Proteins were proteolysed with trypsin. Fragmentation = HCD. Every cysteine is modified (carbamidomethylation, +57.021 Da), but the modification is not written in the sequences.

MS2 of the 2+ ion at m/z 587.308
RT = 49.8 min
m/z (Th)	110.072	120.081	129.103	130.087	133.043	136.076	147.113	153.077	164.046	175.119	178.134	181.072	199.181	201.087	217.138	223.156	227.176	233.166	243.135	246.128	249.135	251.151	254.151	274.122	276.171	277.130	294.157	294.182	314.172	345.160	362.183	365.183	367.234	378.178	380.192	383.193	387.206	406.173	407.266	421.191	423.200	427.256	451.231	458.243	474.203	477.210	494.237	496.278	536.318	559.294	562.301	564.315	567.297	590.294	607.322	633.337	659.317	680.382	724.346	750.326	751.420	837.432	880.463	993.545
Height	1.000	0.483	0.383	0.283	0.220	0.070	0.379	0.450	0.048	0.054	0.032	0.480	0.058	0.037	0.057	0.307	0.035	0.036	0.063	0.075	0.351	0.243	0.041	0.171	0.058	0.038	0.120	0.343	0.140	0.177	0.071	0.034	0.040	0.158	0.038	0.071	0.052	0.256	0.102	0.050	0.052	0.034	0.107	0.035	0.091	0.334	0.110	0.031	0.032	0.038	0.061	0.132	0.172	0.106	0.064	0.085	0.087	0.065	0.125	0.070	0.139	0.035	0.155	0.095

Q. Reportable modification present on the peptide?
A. Yes. Reportable: carbamylation on the N-terminus.

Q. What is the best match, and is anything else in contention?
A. (+43.01)-HLEALCLFK (99%)

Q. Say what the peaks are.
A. 110.072 H immonium; 120.081 F immonium; 181.072 b1; 153.077 a1; 129.103 y1-18; 147.113 y1; 294.182 y2; 130.087 y1-17; 133.043 C(cam) immonium; 345.160 int(ALC); 567.297 y4; 274.122 int(LC); 880.463 y7; 314.172 int(LEA); 751.420 y6; 294.157 b2; 494.237 b4; 407.266 y3; 993.545 y8; 474.203 int(EALC); 246.128 int(LC-28); 680.382 y5; 607.322 b5; 243.135 int(LE); 276.171 y2-18; 387.206 int(LCL); 423.200 b3; 421.191 int(CLF); 201.087 int(EA); 458.243 int(ALCL); 427.256 int(LEAL)

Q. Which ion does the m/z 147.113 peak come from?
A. m/z 147.113 corresponds to y1, i.e. the last residue (K), charge 1+.

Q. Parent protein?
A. Nuclear pore complex protein Nup98-Nup96 (NUP98, P52948), residues 1631 to 1639.

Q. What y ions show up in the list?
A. y1, y2, y3, y4, y5, y6, y7 and y8.